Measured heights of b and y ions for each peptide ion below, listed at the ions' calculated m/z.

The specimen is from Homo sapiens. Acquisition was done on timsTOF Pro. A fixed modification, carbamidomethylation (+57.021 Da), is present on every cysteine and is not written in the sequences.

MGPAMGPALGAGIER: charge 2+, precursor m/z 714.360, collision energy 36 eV
286.12	708	b3
357.16	443	b4
474.27	264	y4
488.20	421	b5
545.22	278	b6
545.30	300	y5
602.33	748	y6
713.31	336	b8
715.41	417	y7
786.45	269	y8
826.40	139	b9
883.42	220	b10
883.50	623	y9
940.52	999	y10
1071.56	305	y11
1142.60	273	y12
1239.65	184	y13

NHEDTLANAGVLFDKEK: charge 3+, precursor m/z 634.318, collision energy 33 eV
252.11	337	b2
276.16	275	y2
355.66	470	b6++
381.15	325	b3
390.22	487	y6++
391.18	358	b7++
404.25	200	y3
448.20	279	b8++
483.72	54	b9++
496.18	204	b4
503.78	341	y9++
512.23	529	b10++
519.28	329	y4
560.80	250	y10++
596.32	333	y11++
597.23	400	b5
666.35	999	y5
710.31	408	b6
779.43	495	y6
781.35	579	b7
878.50	104	y7
895.39	325	b8
935.52	387	y8
1006.56	158	y9
1023.45	262	b10
1122.52	104	b11
1235.60	187	b12

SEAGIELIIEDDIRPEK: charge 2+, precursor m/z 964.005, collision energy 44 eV
217.08	947	b2
345.14	999	b4
458.22	237	b5
529.31	598	y4
587.27	700	b6
642.39	628	y5
700.35	546	b7
757.42	402	y6
813.44	700	b8
872.45	505	y7
926.52	979	b9
1001.49	247	y8
1114.57	258	y9
1469.78	247	y12

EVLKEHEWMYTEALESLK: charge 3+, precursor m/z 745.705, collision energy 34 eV
260.20	650	y2
347.23	766	y3
368.70	490	b6++
445.75	515	y8++
476.27	460	y4
526.26	999	b8++
527.28	423	y9++
589.36	319	y5
591.78	588	b9++
592.80	478	y10++
599.34	325	b5
660.39	496	y6
685.84	349	y11++
736.40	478	b6
788.36	527	b12++
789.44	460	y7
818.89	638	y13++
865.44	723	b7
890.48	748	y8
944.94	380	b15++
947.46	772	y15++
1004.00	533	y16++
1051.52	484	b8
1053.53	441	y17++
1053.55	754	y9
1184.59	380	y10

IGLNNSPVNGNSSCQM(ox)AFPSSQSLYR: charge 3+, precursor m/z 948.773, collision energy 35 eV
284.20	538	b3
338.18	375	y2
451.27	293	y3
469.24	301	y8++
512.28	314	b5
538.30	448	y4
542.77	245	y9++
599.31	530	b6
651.81	336	y11++
666.36	202	y5
715.84	396	y12++
753.39	254	y6
795.44	310	b8
839.37	258	y14++
840.42	435	y7
882.89	336	y15++
909.48	155	b9
937.47	999	y8
939.91	258	y16++
966.50	237	b10
968.42	314	y17++
1080.54	224	b11
1084.54	43	y9
1123.50	276	y20++
1155.58	233	y10

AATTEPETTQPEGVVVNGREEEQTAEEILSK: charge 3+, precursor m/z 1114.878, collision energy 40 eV
345.18	671	b4
347.23	546	y3
460.31	468	y4
474.22	718	b5
571.27	710	b6
589.36	827	y5
700.31	702	b7
801.36	593	b8
902.41	78	b9
916.46	656	y16++
965.99	617	y17++
1015.52	593	y18++
1030.47	492	b10
1108.56	999	y20++
1127.52	804	b11
1157.08	453	y21++
1221.11	609	y22++
1271.64	453	y23++
1435.21	414	y26++

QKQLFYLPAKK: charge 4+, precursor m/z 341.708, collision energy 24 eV
222.15	696	y4++
275.21	553	y2
385.22	515	b3
443.30	999	y4
556.38	257	y5
719.45	250	y6

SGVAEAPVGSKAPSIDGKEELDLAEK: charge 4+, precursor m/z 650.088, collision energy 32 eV
244.13	603	b3
315.17	375	b4
444.21	505	b5
460.28	328	y4
527.78	468	b12++
537.79	427	y9++
566.30	406	y10++
575.30	546	y5
576.31	442	b13++
676.36	187	b15++
688.39	219	y6
762.39	161	b17++
772.40	187	y14++
807.91	395	y15++
817.43	375	y7
826.44	270	b18++
871.96	229	y16++
890.96	427	b19++
943.99	999	y18++
946.47	614	y8
993.52	453	y19++
1042.05	130	y20++
1131.59	203	y10
1246.62	333	y11

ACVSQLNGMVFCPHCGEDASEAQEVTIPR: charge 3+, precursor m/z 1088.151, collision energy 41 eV
232.08	833	b2
272.17	879	y2
331.14	999	b3
418.18	526	b4
486.30	400	y4
546.23	426	b5
585.37	526	y5
659.32	779	b6
714.41	480	y6
773.36	173	b7
830.38	273	b8
831.38	380	y15++
842.47	280	y7
899.90	899	y16++
909.88	460	b16++
913.51	286	y8
948.43	526	y17++
1028.45	466	y18++
1042.55	140	y9
1067.43	466	b19++
1101.98	386	y19++
1151.52	526	y20++
1200.62	127	y11
1245.55	146	y22++
1302.57	440	y23++
1339.54	646	b24++
1466.65	300	y26++
1501.71	166	y14
1516.19	599	y27++

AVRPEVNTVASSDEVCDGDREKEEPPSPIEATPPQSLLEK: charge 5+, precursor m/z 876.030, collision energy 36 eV
327.21	702	b3
456.26	999	y8++
502.32	939	y4
766.42	326	b7
814.47	761	y7
911.52	237	y8
1012.57	386	y9
1124.61	425	b11
1455.71	257	b14

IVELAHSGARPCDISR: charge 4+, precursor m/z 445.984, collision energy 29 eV
374.18	861	y6++
375.24	792	y3
490.26	352	y4
516.26	484	y9++
559.77	999	y10++
628.30	421	y11++
663.82	779	y12++
747.35	521	y6
784.88	842	y14++

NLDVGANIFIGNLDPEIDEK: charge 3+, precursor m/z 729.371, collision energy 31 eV
343.16	762	b3
442.23	433	b4
621.81	999	y11++
684.33	546	b7
730.36	566	y6
797.42	886	b8
845.39	741	y7
944.48	577	b9
958.47	103	y8
1072.52	679	y9

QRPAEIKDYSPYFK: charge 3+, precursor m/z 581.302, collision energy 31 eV
285.17	593	b2
294.18	616	y2
348.20	428	b6++
402.70	924	y6++
453.26	458	b4
457.24	548	y3
469.76	729	b8++
524.26	398	y8++
551.29	143	b9++
554.30	894	y4
580.80	571	y9++
582.30	999	b5
594.80	496	b10++
641.33	841	y5
645.32	608	y10++
695.38	376	b6
729.37	646	y12++
798.40	706	b13++
804.39	699	y6
807.42	601	y13++
823.48	789	b7
919.42	518	y7
938.51	308	b8
1047.51	661	y8
1188.60	308	b10

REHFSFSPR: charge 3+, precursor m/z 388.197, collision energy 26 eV
286.15	236	b2
359.20	279	y3
423.21	999	b3
506.27	553	y4
570.28	220	b4
593.30	360	y5
740.37	274	y6